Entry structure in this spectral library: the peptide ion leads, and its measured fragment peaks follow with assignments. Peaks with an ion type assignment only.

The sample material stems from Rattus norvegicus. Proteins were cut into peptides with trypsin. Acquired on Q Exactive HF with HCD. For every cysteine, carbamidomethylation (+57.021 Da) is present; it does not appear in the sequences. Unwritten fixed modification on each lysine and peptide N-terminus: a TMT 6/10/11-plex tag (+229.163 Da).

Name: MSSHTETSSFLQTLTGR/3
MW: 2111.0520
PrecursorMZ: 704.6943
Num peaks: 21
110.072 85 imm H
120.081 30 imm F
175.120 33 y1
230.171 100 cleaved tag
336.672 36 b4²⁺
378.189 40 b5-H2O²⁺
387.195 47 b5²⁺
442.712 26 b6-H2O²⁺
451.717 45 b6²⁺
493.234 28 b7-H2O²⁺
502.242 29 b7²⁺
535.275 37 b3
580.265 36 b9-H2O²⁺
672.331 34 b4
675.381 52 y6
698.694 21 prec-H2O³⁺
788.466 52 y7
935.533 35 y8
1022.564 32 y9
1109.599 43 y10
1210.644 40 y11
Certainty: 0.99

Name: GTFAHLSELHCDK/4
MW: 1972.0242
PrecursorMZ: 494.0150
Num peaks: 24
110.072 100 imm H
120.081 12 imm F
223.155 4 internal-HL-CO
230.170 8 cleaved tag
251.150 4 internal-HL
326.172 3 y3²⁺
372.206 8 b5²⁺
376.276 21 y1
388.240 5 b2
394.701 9 y4²⁺
428.745 3 b6²⁺
451.246 6 y5²⁺
491.301 15 y2
507.311 3 a3
527.780 5 b8-H2O²⁺
535.309 15 b3
536.786 10 b8²⁺
559.281 7 y7²⁺
578.350 6 a4
606.348 36 b4
615.824 7 y8²⁺
651.338 32 y3
743.407 5 b5
788.395 5 y4
Certainty: 0.99